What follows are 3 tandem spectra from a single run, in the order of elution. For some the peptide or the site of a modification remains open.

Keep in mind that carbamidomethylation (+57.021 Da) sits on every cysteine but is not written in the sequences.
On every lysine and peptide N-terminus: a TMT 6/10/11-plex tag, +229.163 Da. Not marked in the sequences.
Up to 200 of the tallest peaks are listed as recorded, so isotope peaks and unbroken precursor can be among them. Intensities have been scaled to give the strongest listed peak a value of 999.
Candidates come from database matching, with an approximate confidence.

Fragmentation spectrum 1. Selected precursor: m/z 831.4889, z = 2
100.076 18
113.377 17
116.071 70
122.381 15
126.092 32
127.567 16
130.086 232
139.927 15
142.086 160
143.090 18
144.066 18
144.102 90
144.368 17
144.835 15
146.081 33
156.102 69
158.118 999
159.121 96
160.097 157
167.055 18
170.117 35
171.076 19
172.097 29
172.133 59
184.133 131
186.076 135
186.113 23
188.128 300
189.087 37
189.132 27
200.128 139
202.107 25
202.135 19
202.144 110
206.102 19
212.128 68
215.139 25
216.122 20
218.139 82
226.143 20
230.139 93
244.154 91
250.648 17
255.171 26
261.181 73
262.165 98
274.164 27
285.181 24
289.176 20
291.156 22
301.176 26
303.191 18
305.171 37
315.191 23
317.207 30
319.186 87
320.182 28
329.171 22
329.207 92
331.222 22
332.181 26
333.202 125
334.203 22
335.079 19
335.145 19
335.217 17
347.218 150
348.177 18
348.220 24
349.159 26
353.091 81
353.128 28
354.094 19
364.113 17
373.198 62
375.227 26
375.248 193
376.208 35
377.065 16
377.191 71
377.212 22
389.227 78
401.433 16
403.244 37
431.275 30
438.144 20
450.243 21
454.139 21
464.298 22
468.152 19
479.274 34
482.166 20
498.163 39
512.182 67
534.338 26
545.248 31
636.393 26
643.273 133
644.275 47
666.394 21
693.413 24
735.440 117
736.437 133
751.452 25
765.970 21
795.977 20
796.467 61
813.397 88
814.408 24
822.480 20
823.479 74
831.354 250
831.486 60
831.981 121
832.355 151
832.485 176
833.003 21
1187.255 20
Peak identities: none
Potential peptides: unassigned

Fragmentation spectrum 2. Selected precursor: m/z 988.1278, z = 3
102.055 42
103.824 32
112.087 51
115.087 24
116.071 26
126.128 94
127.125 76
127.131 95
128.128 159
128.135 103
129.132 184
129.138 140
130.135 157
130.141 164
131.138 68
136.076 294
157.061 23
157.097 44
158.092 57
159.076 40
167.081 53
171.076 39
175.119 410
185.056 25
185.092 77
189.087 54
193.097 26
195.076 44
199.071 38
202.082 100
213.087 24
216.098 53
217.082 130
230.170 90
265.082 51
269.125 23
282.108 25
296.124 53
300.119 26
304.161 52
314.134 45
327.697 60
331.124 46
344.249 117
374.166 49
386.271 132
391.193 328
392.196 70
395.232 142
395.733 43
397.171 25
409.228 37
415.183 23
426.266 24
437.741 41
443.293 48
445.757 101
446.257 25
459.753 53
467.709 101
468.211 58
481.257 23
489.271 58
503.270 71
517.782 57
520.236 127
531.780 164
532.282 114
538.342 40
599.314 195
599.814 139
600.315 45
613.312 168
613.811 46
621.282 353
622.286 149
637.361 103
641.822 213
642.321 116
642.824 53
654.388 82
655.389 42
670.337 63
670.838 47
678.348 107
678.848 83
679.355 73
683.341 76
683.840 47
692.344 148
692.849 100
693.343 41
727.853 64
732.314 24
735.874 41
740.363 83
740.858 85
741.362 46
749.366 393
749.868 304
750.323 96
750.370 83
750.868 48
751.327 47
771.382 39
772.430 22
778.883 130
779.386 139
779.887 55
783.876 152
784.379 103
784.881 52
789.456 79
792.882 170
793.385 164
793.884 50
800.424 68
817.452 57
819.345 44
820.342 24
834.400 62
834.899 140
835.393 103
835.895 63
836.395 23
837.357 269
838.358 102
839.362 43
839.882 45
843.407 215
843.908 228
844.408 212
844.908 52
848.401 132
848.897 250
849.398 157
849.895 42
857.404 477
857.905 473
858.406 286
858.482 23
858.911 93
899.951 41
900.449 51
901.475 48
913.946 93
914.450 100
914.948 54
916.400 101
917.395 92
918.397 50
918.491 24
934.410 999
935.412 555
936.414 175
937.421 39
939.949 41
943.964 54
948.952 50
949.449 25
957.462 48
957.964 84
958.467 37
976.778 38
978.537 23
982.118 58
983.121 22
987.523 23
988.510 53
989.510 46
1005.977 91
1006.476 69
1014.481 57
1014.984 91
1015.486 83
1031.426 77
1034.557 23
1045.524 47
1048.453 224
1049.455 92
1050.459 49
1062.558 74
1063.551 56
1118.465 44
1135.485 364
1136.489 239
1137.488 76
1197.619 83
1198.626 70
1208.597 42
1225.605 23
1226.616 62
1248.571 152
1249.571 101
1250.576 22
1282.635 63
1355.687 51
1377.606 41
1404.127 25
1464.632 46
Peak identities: none
Potential peptides: no peptide assigned

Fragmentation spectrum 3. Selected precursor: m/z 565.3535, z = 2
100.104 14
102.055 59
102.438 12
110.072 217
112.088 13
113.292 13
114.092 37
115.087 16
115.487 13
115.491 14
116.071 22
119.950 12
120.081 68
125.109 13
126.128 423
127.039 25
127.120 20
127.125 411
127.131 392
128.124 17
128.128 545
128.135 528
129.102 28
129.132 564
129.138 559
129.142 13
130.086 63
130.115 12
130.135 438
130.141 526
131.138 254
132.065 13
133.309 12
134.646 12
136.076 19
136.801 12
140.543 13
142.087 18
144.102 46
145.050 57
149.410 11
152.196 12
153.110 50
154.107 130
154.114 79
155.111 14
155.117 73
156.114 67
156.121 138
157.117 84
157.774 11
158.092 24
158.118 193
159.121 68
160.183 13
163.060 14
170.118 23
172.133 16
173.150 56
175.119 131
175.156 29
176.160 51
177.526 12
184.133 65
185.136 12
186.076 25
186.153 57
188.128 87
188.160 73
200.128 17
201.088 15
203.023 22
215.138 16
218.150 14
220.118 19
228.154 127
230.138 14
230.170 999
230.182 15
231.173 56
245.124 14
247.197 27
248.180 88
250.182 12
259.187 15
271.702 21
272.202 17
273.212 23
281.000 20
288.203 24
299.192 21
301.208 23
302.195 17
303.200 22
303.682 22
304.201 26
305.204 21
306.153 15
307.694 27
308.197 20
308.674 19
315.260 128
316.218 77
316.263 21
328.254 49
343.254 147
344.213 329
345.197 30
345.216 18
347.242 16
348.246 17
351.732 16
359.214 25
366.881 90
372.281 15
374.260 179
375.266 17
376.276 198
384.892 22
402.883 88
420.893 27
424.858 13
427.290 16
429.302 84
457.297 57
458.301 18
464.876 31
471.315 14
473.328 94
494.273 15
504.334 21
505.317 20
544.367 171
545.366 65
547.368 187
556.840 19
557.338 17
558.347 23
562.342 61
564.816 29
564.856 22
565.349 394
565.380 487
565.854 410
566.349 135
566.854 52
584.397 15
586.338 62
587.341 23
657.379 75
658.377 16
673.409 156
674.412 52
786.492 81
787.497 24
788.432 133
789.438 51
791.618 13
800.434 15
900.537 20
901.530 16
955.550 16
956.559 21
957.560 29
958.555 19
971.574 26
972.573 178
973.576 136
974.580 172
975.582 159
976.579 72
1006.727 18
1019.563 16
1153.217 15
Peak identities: 175.119 y1 | 288.203 y2 | 673.409 y6 | 786.492 y7 | 344.213 b1 | 457.297 b2 | 558.347 b3 | 158.092 y1-NH3 | 316.218 a1 | 429.302 a2 | 556.840 prec-NH3 2+ | 112.088 R-NH3 immonium | 230.170 intact tag | 126.128 tag reporter | 127.120 tag reporter | 127.125 tag reporter | 127.131 tag reporter | 128.124 tag reporter | 128.128 tag reporter | 128.135 tag reporter | 129.132 tag reporter | 129.138 tag reporter | 129.142 tag reporter | 130.135 tag reporter | 130.141 tag reporter | 131.138 tag reporter | 231.173 intact tag iso1 | 345.216 b1 iso1 | 458.301 b2 iso1 | 557.338 prec-NH3 2+ iso1 | 674.412 y6 iso1 | 787.497 y7 iso1
Potential peptides:
1. NITRGAIR (prob. 0.30)

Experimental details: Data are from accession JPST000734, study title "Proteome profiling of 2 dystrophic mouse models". Sample origin: Mus musculus. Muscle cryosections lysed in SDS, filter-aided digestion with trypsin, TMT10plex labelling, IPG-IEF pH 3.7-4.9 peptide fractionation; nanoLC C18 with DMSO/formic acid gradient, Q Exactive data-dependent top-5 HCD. Sample conditions: strain: C57BL/6 background; material: tibialis anterior muscle; health: mixed: healthy and Duchenne muscular dystrophy models; multiplexed genotypes: wild type, mdx, mdx52 (3 mice each); fraction: IEF fraction 57. Peptides were generated by digestion with trypsin. Fragmentation was carried out by HCD, with Q Exactive as the instrument.